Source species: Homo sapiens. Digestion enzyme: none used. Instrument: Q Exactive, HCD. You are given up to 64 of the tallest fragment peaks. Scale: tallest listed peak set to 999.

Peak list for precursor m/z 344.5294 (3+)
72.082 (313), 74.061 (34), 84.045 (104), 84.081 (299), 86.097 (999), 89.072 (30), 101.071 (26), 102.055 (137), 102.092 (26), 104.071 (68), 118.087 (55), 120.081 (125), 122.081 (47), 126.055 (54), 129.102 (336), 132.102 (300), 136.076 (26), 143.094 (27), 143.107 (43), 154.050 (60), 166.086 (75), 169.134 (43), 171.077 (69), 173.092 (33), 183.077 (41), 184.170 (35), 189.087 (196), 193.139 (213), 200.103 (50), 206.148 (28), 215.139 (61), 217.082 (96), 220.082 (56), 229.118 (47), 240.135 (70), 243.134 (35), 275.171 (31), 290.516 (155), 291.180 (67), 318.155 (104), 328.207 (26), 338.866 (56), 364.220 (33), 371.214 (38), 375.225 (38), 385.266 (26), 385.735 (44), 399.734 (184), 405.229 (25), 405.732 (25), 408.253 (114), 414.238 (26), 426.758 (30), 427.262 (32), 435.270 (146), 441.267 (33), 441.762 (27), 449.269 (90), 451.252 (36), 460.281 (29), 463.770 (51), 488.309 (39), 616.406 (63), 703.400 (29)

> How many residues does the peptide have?
9 amino acid residues.

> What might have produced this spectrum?
SEAQKIKEV, 99%

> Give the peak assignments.
86.097 -> Imm-L/I | 72.082 -> Imm-V | 84.081 -> Imm-K-NH3 | 189.087 -> a2 | 102.055 -> Imm-E | 408.253 -> y7++ | 84.045 -> Imm-E-H2O | 217.082 -> b2 | 616.406 -> y5 | 118.087 -> y1 | 463.770 -> y8-H2O++ | 229.118 -> y2-H2O | 488.309 -> y4 | 375.225 -> y3 | 364.220 -> y6-NH3++ | 101.071 -> Imm-Q

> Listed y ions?
y1, y3, y4, y5 and y7.